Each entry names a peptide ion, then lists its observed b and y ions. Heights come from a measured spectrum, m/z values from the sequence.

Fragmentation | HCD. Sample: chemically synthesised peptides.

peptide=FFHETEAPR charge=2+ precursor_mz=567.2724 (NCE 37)
peak_mz 175.119 | y 952 | annotation y1; peak_mz 272.172 | y 1098 | annotation y2; peak_mz 295.144 | y 169 | annotation b2; peak_mz 343.209 | y 2861 | annotation y3; peak_mz 420.204 | y 8169 | annotation y7++;
peak_mz 432.203 | y 2172 | annotation b3; peak_mz 472.251 | y 1145 | annotation y4; peak_mz 493.738 | y 751 | annotation y8++; peak_mz 561.246 | y 314 | annotation b4; peak_mz 573.299 | y 7241 | annotation y5;
peak_mz 662.293 | y 109 | annotation b5; peak_mz 702.342 | y 10000 | annotation y6; peak_mz 791.336 | y 58 | annotation b6; peak_mz 839.401 | y 4304 | annotation y7; peak_mz 862.373 | y 53 | annotation b7;
peak_mz 986.469 | y 369 | annotation y8

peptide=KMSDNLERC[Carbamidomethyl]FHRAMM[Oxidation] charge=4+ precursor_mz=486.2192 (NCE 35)
peak_mz 166.053 | y 10000 | annotation y1; peak_mz 260.143 | y 892 | annotation b2; peak_mz 297.094 | y 937 | annotation y2; peak_mz 331.149 | y 690 | annotation y5++; peak_mz 368.131 | y 639 | annotation y3;
peak_mz 456.211 | y 452 | annotation y10+++; peak_mz 462.202 | y 3744 | annotation b4; peak_mz 494.225 | y 1572 | annotation y11+++; peak_mz 524.232 | y 2895 | annotation y4; peak_mz 525.582 | y 1079 | annotation b12+++;
peak_mz 532.567 | y 638 | annotation y12+++; peak_mz 549.261 | y 631 | annotation b13+++; peak_mz 561.578 | y 4287 | annotation y13+++; peak_mz 562.749 | y 2203 | annotation y8++; peak_mz 576.245 | y 1029 | annotation b5;
peak_mz 592.941 | y 1088 | annotation b14+++; peak_mz 605.258 | y 2341 | annotation y14+++; peak_mz 627.270 | y 5434 | annotation y9++; peak_mz 661.291 | y 1916 | annotation y5; peak_mz 683.812 | y 2295 | annotation y10++;
peak_mz 740.834 | y 3859 | annotation y11++; peak_mz 787.869 | y 717 | annotation b12++; peak_mz 798.347 | y 3432 | annotation y12++; peak_mz 841.863 | y 9736 | annotation y13++

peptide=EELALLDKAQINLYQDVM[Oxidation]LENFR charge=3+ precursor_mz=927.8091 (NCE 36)
peak_mz 175.119 | y 4600 | annotation y1; peak_mz 259.092 | y 10000 | annotation b2; peak_mz 372.177 | y 5991 | annotation b3; peak_mz 436.230 | y 6465 | annotation y3; peak_mz 443.214 | y 4229 | annotation b4;
peak_mz 556.298 | y 5122 | annotation b5; peak_mz 556.303 | y 5122 | annotation b10++; peak_mz 565.273 | y 3640 | annotation y4; peak_mz 669.382 | y 2686 | annotation b6; peak_mz 678.357 | y 2856 | annotation y5;
peak_mz 784.409 | y 2185 | annotation b7; peak_mz 825.392 | y 4397 | annotation y6; peak_mz 983.541 | y 1836 | annotation b9; peak_mz 1039.488 | y 4187 | annotation y8; peak_mz 1111.599 | y 3186 | annotation b10;
peak_mz 1167.546 | y 3257 | annotation y9; peak_mz 1330.610 | y 2742 | annotation y10

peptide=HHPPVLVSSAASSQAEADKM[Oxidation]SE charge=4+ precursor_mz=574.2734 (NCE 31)
peak_mz 148.060 | y 5010 | annotation y1; peak_mz 235.092 | y 4397 | annotation y2; peak_mz 235.119 | y 1209 | annotation b4++; peak_mz 275.125 | y 7158 | annotation b2; peak_mz 284.653 | y 2852 | annotation b5++;
peak_mz 341.195 | y 6274 | annotation b6++; peak_mz 372.178 | y 1247 | annotation b3; peak_mz 382.128 | y 1166 | annotation y3; peak_mz 390.729 | y 4844 | annotation b7++; peak_mz 434.245 | y 2551 | annotation b8++;
peak_mz 477.761 | y 2126 | annotation b9++; peak_mz 510.223 | y 2441 | annotation y4; peak_mz 513.280 | y 3167 | annotation b10++; peak_mz 548.799 | y 4575 | annotation b11++; peak_mz 568.299 | y 6499 | annotation b5;
peak_mz 592.315 | y 2098 | annotation b12++; peak_mz 625.250 | y 3799 | annotation y5; peak_mz 681.383 | y 10000 | annotation b6; peak_mz 696.287 | y 7500 | annotation y6; peak_mz 699.860 | y 1827 | annotation b14++;
peak_mz 735.378 | y 824 | annotation b15++; peak_mz 780.452 | y 2808 | annotation b7; peak_mz 825.329 | y 5098 | annotation y7; peak_mz 835.418 | y 775 | annotation b17++; peak_mz 892.932 | y 698 | annotation b18++;
peak_mz 896.367 | y 3923 | annotation y8; peak_mz 1111.457 | y 753 | annotation y10; peak_mz 1198.489 | y 1140 | annotation y11

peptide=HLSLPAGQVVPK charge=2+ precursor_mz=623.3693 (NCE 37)
peak_mz 147.113 | y 2421 | annotation y1; peak_mz 244.166 | y 10000 | annotation y2; peak_mz 251.150 | y 8491 | annotation b2; peak_mz 310.182 | y 529 | annotation b6++; peak_mz 338.182 | y 2130 | annotation b3;
peak_mz 338.692 | y 1072 | annotation b7++; peak_mz 343.234 | y 981 | annotation y3; peak_mz 398.240 | y 203 | annotation y8++; peak_mz 402.722 | y 282 | annotation b8++; peak_mz 442.302 | y 338 | annotation y4;
peak_mz 451.266 | y 2252 | annotation b4; peak_mz 548.319 | y 150 | annotation b5; peak_mz 619.356 | y 1482 | annotation b6; peak_mz 627.382 | y 342 | annotation y6; peak_mz 676.378 | y 739 | annotation b7;
peak_mz 698.420 | y 122 | annotation y7; peak_mz 795.472 | y 2015 | annotation y8; peak_mz 804.436 | y 4170 | annotation b8; peak_mz 903.505 | y 2056 | annotation b9; peak_mz 908.556 | y 272 | annotation y9;
peak_mz 995.588 | y 1260 | annotation y10; peak_mz 1002.573 | y 724 | annotation b10; peak_mz 1108.672 | y 382 | annotation y11

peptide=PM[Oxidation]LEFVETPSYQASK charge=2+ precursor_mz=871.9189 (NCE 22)
peak_mz 147.113 | y 732 | annotation y1; peak_mz 234.145 | y 877 | annotation y2; peak_mz 245.095 | y 6016 | annotation b2; peak_mz 305.182 | y 1223 | annotation y3; peak_mz 358.180 | y 3374 | annotation b3;
peak_mz 433.241 | y 707 | annotation y4; peak_mz 487.222 | y 6846 | annotation b4; peak_mz 555.277 | y 1000 | annotation y10++; peak_mz 634.291 | y 4724 | annotation b5; peak_mz 733.359 | y 6841 | annotation b6;
peak_mz 780.389 | y 7769 | annotation y7; peak_mz 862.401 | y 10000 | annotation b7; peak_mz 881.436 | y 6855 | annotation y8; peak_mz 963.449 | y 5195 | annotation b8; peak_mz 1010.479 | y 9805 | annotation y9;
peak_mz 1109.547 | y 6138 | annotation y10; peak_mz 1256.616 | y 5669 | annotation y11; peak_mz 1310.597 | y 764 | annotation b11; peak_mz 1385.658 | y 1074 | annotation y12; peak_mz 1498.742 | y 3030 | annotation y13

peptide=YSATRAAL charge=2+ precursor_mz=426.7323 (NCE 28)
peak_mz 132.102 | y 670 | annotation y1; peak_mz 203.139 | y 203 | annotation y2; peak_mz 251.103 | y 1764 | annotation b2; peak_mz 274.176 | y 23 | annotation y3; peak_mz 290.148 | y 44 | annotation b5++;
peak_mz 301.685 | y 93 | annotation y6++; peak_mz 325.666 | y 133 | annotation b6++; peak_mz 345.201 | y 51 | annotation y7++; peak_mz 361.185 | y 159 | annotation b7++; peak_mz 430.277 | y 319 | annotation y4;
peak_mz 531.325 | y 1967 | annotation y5; peak_mz 579.289 | y 172 | annotation b5; peak_mz 602.362 | y 8896 | annotation y6; peak_mz 650.326 | y 262 | annotation b6; peak_mz 689.394 | y 10000 | annotation y7;
peak_mz 721.363 | y 694 | annotation b7

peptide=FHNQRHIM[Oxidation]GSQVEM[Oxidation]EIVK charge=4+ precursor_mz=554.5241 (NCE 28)
peak_mz 147.113 | y 1465 | annotation y1; peak_mz 246.181 | y 1411 | annotation y2; peak_mz 285.135 | y 842 | annotation b2; peak_mz 318.175 | y 262 | annotation y5++; peak_mz 359.265 | y 569 | annotation y3;
peak_mz 360.843 | y 103 | annotation b8+++; peak_mz 379.851 | y 374 | annotation b9+++; peak_mz 382.697 | y 135 | annotation y6++; peak_mz 408.861 | y 891 | annotation b10+++; peak_mz 410.702 | y 374 | annotation b6++;
peak_mz 432.231 | y 457 | annotation y7++; peak_mz 451.547 | y 775 | annotation b11+++; peak_mz 467.244 | y 507 | annotation b7++; peak_mz 488.308 | y 1102 | annotation y4; peak_mz 540.761 | y 847 | annotation b8++;
peak_mz 569.272 | y 1024 | annotation b9++; peak_mz 576.596 | y 180 | annotation b14+++; peak_mz 612.788 | y 3250 | annotation b10++; peak_mz 635.343 | y 4028 | annotation y5; peak_mz 676.817 | y 10000 | annotation b11++;
peak_mz 726.352 | y 2947 | annotation b12++; peak_mz 764.386 | y 5630 | annotation y6; peak_mz 790.873 | y 1144 | annotation b13++; peak_mz 820.396 | y 131 | annotation b6; peak_mz 863.454 | y 1628 | annotation y7;
peak_mz 928.912 | y 1013 | annotation b15++; peak_mz 933.480 | y 299 | annotation b7

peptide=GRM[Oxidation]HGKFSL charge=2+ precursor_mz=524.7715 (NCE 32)
peak_mz 132.102 | y 1526 | annotation y1; peak_mz 214.130 | y 677 | annotation b2; peak_mz 219.134 | y 4663 | annotation y2; peak_mz 342.174 | y 6011 | annotation b6++; peak_mz 366.202 | y 1799 | annotation y3;
peak_mz 415.708 | y 10000 | annotation b7++; peak_mz 418.210 | y 1544 | annotation y7++; peak_mz 459.224 | y 6523 | annotation b8++; peak_mz 494.297 | y 858 | annotation y4; peak_mz 498.224 | y 2499 | annotation b4;
peak_mz 555.246 | y 2261 | annotation b5; peak_mz 683.341 | y 4395 | annotation b6; peak_mz 830.409 | y 1599 | annotation b7

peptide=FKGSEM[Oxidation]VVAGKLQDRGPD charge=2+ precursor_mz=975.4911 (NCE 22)
peak_mz 276.171 | y 944 | annotation b2; peak_mz 444.220 | y 5171 | annotation y4; peak_mz 549.267 | y 1464 | annotation b5; peak_mz 559.247 | y 1727 | annotation y5; peak_mz 687.306 | y 1232 | annotation y6;
peak_mz 795.371 | y 1906 | annotation b7; peak_mz 800.390 | y 3655 | annotation y7; peak_mz 831.935 | y 2563 | annotation b15++; peak_mz 837.909 | y 10000 | annotation y16++; peak_mz 860.446 | y 1676 | annotation b16++;
peak_mz 894.439 | y 2844 | annotation b8; peak_mz 965.476 | y 4062 | annotation b9; peak_mz 985.506 | y 4709 | annotation y9; peak_mz 1056.543 | y 4541 | annotation y10; peak_mz 1150.593 | y 1707 | annotation b11;
peak_mz 1155.612 | y 2390 | annotation y11; peak_mz 1506.762 | y 2900 | annotation b14

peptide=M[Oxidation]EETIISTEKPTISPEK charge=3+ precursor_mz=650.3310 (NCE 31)
peak_mz 147.113 | y 6216 | annotation y1; peak_mz 187.108 | y 626 | annotation y3++; peak_mz 277.085 | y 3411 | annotation b2; peak_mz 373.208 | y 4624 | annotation y3; peak_mz 386.216 | y 2024 | annotation y7++;
peak_mz 406.128 | y 2333 | annotation b3; peak_mz 450.263 | y 763 | annotation y8++; peak_mz 460.240 | y 2654 | annotation y4; peak_mz 507.176 | y 1214 | annotation b4; peak_mz 565.309 | y 1271 | annotation y10++;
peak_mz 608.825 | y 4756 | annotation y11++; peak_mz 620.260 | y 1038 | annotation b5; peak_mz 665.367 | y 7036 | annotation y12++; peak_mz 674.372 | y 988 | annotation y6; peak_mz 721.909 | y 2754 | annotation y13++;
peak_mz 733.344 | y 1014 | annotation b6; peak_mz 771.425 | y 10000 | annotation y7; peak_mz 772.432 | y 6938 | annotation y14++; peak_mz 836.954 | y 3960 | annotation y15++; peak_mz 899.520 | y 1472 | annotation y8;
peak_mz 901.475 | y 1700 | annotation y16++; peak_mz 1216.642 | y 2222 | annotation y11

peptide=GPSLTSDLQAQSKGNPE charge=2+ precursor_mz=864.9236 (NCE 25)
peak_mz 148.060 | y 51 | annotation y1; peak_mz 155.081 | y 238 | annotation b2; peak_mz 242.114 | y 818 | annotation b3; peak_mz 245.113 | y 10000 | annotation y2; peak_mz 355.198 | y 519 | annotation b4;
peak_mz 359.156 | y 319 | annotation y3; peak_mz 416.178 | y 172 | annotation y4; peak_mz 456.245 | y 588 | annotation b5; peak_mz 543.277 | y 223 | annotation b6; peak_mz 544.273 | y 556 | annotation y5;
peak_mz 631.305 | y 1241 | annotation y6; peak_mz 637.305 | y 23 | annotation y12++; peak_mz 657.338 | y 28 | annotation b13++; peak_mz 658.304 | y 514 | annotation b7; peak_mz 685.849 | y 97 | annotation b14++;
peak_mz 687.828 | y 74 | annotation y13++; peak_mz 742.871 | y 1311 | annotation b15++; peak_mz 744.370 | y 223 | annotation y14++; peak_mz 759.363 | y 686 | annotation y7; peak_mz 771.388 | y 475 | annotation b8;
peak_mz 787.886 | y 19 | annotation y15++; peak_mz 791.397 | y 296 | annotation b16++; peak_mz 830.400 | y 1521 | annotation y8; peak_mz 836.413 | y 107 | annotation y16++; peak_mz 899.447 | y 529 | annotation b9;
peak_mz 958.459 | y 761 | annotation y9; peak_mz 970.484 | y 304 | annotation b10; peak_mz 1071.543 | y 583 | annotation y10; peak_mz 1098.543 | y 335 | annotation b11; peak_mz 1185.575 | y 113 | annotation b12;
peak_mz 1186.570 | y 520 | annotation y11; peak_mz 1273.602 | y 963 | annotation y12; peak_mz 1313.670 | y 237 | annotation b13; peak_mz 1370.691 | y 194 | annotation b14; peak_mz 1374.650 | y 887 | annotation y13;
peak_mz 1484.734 | y 2227 | annotation b15; peak_mz 1487.734 | y 60 | annotation y14; peak_mz 1574.766 | y 126 | annotation y15

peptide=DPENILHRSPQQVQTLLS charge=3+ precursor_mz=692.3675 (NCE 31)
peak_mz 106.050 | y 1340 | annotation y1; peak_mz 110.071 | y 439 | annotation imm(H); peak_mz 213.087 | y 262 | annotation b2; peak_mz 219.134 | y 3645 | annotation y2; peak_mz 342.130 | y 127 | annotation b3;
peak_mz 456.173 | y 506 | annotation b4; peak_mz 569.257 | y 818 | annotation b5; peak_mz 644.326 | y 630 | annotation b11++; peak_mz 682.341 | y 859 | annotation b6; peak_mz 708.355 | y 3752 | annotation b12++;
peak_mz 757.889 | y 5952 | annotation b13++; peak_mz 819.400 | y 594 | annotation b7; peak_mz 821.918 | y 6006 | annotation b14++; peak_mz 872.442 | y 10000 | annotation b15++; peak_mz 928.984 | y 5576 | annotation b16++;
peak_mz 975.501 | y 677 | annotation b8; peak_mz 985.526 | y 405 | annotation b17++; peak_mz 1062.533 | y 714 | annotation b9

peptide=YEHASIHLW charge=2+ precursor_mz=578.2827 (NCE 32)
peak_mz 205.097 | y 5879 | annotation y1; peak_mz 293.113 | y 1273 | annotation b2; peak_mz 318.181 | y 4973 | annotation y2; peak_mz 419.696 | y 10000 | annotation b7++; peak_mz 430.172 | y 3276 | annotation b3;
peak_mz 432.230 | y 7104 | annotation y7++; peak_mz 455.240 | y 2698 | annotation y3; peak_mz 476.238 | y 1738 | annotation b8++; peak_mz 496.751 | y 632 | annotation y8++; peak_mz 501.209 | y 1177 | annotation b4;
peak_mz 588.241 | y 2247 | annotation b5; peak_mz 655.356 | y 1301 | annotation y5; peak_mz 701.325 | y 3491 | annotation b6; peak_mz 726.393 | y 1743 | annotation y6; peak_mz 838.384 | y 4089 | annotation b7;
peak_mz 863.452 | y 2322 | annotation y7